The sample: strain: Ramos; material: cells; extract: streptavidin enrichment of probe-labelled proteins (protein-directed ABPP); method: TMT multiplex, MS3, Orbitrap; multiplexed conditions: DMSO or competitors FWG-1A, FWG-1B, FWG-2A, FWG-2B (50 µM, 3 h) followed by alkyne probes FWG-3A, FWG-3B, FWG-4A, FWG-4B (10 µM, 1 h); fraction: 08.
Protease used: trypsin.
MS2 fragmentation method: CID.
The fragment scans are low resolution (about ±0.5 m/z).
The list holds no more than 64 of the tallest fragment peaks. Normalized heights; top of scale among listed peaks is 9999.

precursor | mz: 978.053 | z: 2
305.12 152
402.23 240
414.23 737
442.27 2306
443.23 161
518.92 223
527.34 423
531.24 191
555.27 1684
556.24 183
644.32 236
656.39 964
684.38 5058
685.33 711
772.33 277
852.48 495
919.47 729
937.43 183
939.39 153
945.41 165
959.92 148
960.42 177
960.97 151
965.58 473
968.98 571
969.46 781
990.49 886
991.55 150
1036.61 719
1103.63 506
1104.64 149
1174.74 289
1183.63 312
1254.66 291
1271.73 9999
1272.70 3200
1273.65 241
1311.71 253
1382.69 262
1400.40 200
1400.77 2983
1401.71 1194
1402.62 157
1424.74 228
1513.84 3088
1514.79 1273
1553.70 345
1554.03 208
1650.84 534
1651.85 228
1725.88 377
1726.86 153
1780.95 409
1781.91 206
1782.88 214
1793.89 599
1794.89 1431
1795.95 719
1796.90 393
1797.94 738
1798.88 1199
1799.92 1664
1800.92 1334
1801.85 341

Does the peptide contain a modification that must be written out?
Yes. Mods: a TMTpro tag on the N-terminus.

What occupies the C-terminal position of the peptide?
Arginine [R].

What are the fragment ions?
402.23 → y3
414.23 → a1
442.27 → b1
443.23 → b1 isotope
518.92 → b7++
527.34 → a2
531.24 → y4
555.27 → b2
556.24 → b2 isotope
644.32 → y5
656.39 → a3
684.38 → b3
685.33 → b3 isotope
772.33 → y6
852.48 → b5
919.47 → y7
965.58 → b6
968.98 → parent-H2O++
990.49 → y8
991.55 → y8 isotope
1036.61 → b7
1103.63 → y9
1104.64 → y9 isotope
1174.74 → y10
1183.63 → b8
1254.66 → y11-NH3
1271.73 → y11
1272.70 → y11 isotope
1311.71 → b9
1382.69 → y12-H2O
1400.77 → y12
1401.71 → y12 isotope
1424.74 → b10
1513.84 → y13
1514.79 → y13 isotope
1554.03 → b11
1780.95 → b13
1781.91 → b13 isotope

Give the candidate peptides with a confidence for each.
* (tmtpro)-HLEPALAFQLELNR: very high

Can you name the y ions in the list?
y3, y4, y5, y6, y7, y8, y9, y10, y11, y12 and y13.

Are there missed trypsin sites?
Missed sites: 0.

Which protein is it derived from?
Acetyl-CoA carboxylase 1 (ACACA, Q13085), residues 1372 to 1385 (other genes whose proteins hold it: 1).